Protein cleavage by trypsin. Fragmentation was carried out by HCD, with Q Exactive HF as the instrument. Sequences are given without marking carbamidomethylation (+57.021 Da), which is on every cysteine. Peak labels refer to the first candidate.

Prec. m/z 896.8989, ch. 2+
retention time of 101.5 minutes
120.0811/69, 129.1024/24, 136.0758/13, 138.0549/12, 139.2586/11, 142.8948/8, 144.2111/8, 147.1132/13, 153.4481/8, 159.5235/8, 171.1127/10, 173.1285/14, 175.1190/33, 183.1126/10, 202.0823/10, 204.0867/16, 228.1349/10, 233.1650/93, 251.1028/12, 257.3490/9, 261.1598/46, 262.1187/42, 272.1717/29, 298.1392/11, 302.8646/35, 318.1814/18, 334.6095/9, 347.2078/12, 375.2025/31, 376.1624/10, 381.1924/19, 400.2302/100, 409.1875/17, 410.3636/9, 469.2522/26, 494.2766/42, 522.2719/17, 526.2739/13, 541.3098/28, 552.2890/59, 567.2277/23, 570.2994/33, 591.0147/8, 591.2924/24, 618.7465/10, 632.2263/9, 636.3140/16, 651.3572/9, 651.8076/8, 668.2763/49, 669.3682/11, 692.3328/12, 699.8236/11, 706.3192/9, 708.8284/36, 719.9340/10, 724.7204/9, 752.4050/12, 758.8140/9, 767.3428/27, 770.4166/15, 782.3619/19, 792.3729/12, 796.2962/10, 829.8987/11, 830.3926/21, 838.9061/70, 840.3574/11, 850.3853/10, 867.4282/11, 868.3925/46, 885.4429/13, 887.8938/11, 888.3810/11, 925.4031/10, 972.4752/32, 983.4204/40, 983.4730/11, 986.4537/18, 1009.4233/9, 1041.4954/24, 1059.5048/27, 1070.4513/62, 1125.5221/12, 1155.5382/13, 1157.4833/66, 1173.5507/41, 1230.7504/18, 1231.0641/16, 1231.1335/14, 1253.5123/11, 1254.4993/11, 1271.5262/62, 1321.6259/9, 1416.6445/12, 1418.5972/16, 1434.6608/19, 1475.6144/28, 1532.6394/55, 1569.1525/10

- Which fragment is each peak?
  y1+ +R (175.12) | y3+ +PQ (400.23) | y4+ +S(+79.97) (567.23) | y5+ +T (668.28) | y6+ +V (767.34) | y7+ +T (868.39) | y8+ +D (983.42) | y9+ +S (1070.45) | y10+ +S (1157.48) | y11+ +N (1271.53) | y12+ +F (1418.60) | y13+ +G (1475.61) | y14+ +G (1532.64) | y15++ +F (840.36) | b2+ +LF (261.16) | b3+ +G (318.18) | b4+ +G (375.20) | b5+ +F (522.27) | b6+ +N (636.31) | b9+ +SSD (925.40) | b11+ +TV (1125.52) | y4-H3PO4+ (469.25) | y5-H3PO4+ (570.30) | y6-H3PO4+ (669.37) | y7-H3PO4+ (770.42) | y7-H2O+ (850.39) | y8-H3PO4+ (885.44) | y9-H3PO4+ (972.48) | y10-H3PO4+ (1059.50) | y11-H3PO4+ (1173.55) | y11-H2O+ (1253.51) | y11-NH3+ (1254.50) | y14-H3PO4+ (1434.66) | b7-NH3+ (706.32) | b8-H2O+ (792.37) | b10-NH3+ (1009.42) | a2+ (233.17) | a4+ (347.21) | a5+ (494.28) | p-H2O++ (887.89) | p-NH3++ (888.38) | int NS (202.08) | int FN (262.12) | int GGFN (376.16) | int FGGF (409.19) | F immonium (120.08)

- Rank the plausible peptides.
  - LFGGFNSSDTVTS(+79.97)PQR (firm)